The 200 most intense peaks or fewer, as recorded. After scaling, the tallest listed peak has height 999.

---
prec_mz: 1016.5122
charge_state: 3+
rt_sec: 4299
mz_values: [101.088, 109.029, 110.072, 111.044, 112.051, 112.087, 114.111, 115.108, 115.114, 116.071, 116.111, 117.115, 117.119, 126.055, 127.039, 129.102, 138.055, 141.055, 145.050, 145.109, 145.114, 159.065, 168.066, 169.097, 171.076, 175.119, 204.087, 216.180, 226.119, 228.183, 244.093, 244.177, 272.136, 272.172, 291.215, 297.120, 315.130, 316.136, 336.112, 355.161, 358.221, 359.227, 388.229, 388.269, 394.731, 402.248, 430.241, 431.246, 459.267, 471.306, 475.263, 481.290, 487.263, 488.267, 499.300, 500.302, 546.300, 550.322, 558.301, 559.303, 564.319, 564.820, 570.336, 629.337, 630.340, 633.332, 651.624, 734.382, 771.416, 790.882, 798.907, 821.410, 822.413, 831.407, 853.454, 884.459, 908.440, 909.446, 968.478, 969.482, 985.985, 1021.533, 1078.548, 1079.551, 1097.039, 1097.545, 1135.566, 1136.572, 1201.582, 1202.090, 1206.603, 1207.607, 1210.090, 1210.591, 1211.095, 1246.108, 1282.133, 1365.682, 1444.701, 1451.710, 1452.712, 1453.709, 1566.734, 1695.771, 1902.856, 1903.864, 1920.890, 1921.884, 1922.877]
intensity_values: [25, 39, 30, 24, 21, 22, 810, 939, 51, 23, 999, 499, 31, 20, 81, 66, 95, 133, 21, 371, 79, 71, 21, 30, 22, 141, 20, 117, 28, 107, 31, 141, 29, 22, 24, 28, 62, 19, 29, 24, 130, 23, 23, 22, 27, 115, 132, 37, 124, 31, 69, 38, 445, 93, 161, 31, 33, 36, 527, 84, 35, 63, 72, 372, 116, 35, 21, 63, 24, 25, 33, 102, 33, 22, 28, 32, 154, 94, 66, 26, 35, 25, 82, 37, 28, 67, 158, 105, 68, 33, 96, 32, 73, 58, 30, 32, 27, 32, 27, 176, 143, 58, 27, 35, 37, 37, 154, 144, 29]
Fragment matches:
112.09  R-NH3 immonium
114.11  tag reporter
115.11  tag reporter
115.11  tag reporter
116.11  tag reporter
117.12  tag reporter
117.12  tag reporter
145.11  cleaved tag
169.10  int AP
175.12  y1
216.18  a1
226.12  int PQ
244.09  int NE
244.18  b1
272.14  y2-NH3
297.12  int NEA-H2O
315.13  int NEA
316.14  int NEA isotope
355.16  int PQE
358.22  b2
359.23  b2 isotope
388.23  y3
402.25  int EK(+144.10)
459.27  a3
475.26  y4
481.29  int PEK(+144.10)-H2O
487.26  b3
488.27  b3 isotope
499.30  int PEK(+144.10)
500.30  int PEK(+144.10) isotope
546.30  y5
558.30  b4
559.30  b4 isotope
564.32  b8 2+
570.34  int APEK(+144.10)
629.34  b5
630.34  b5 isotope
633.33  y6
734.38  y7
798.91  b12 2+
821.41  y8
822.41  y8 isotope
853.45  int PEK(+144.10)PQE
908.44  y9
909.45  y9 isotope
1021.53  y10
1078.55  y11
1079.55  y11 isotope
1097.04  y21 2+
1097.55  y21 2+ isotope
1135.57  y12
1136.57  y12 isotope
1201.58  y23-NH3 2+
1202.09  y23-NH3 2+ isotope
1206.60  y13
1207.61  y13 isotope
1210.09  y23 2+
1210.59  y23 2+ isotope
1211.10  y23 2+ 2nd isotope
1451.71  y16
1452.71  y16 isotope
1453.71  y16 2nd isotope
1566.73  y17
1695.77  y18
1920.89  y20
1921.88  y20 isotope
1922.88  y20 2nd isotope
Top hit: (+144.10)-VNEAAPEK(+144.10)PQEDSGTAGGISSTSASVNR
Reliability: firm
Mods: an iTRAQ 4-plex tag on the N-terminus and an iTRAQ 4-plex tag on K8
Precursor mass error: +3.3 ppm
Intensity explained: 84%
Bonds covered: 22 of 27
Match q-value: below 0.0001
Source protein: E3 ubiquitin-protein ligase UBR4 (Ubr4, A2AN08)
Protein positions: 3764-3791

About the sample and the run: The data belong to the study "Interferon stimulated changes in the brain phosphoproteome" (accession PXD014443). Origin (species): Mus musculus. Sample details: material: primary astrocytes; extract: singly phosphorylated peptides; fraction: 2. Protease: trypsin. The mass spectrometer was Q Exactive.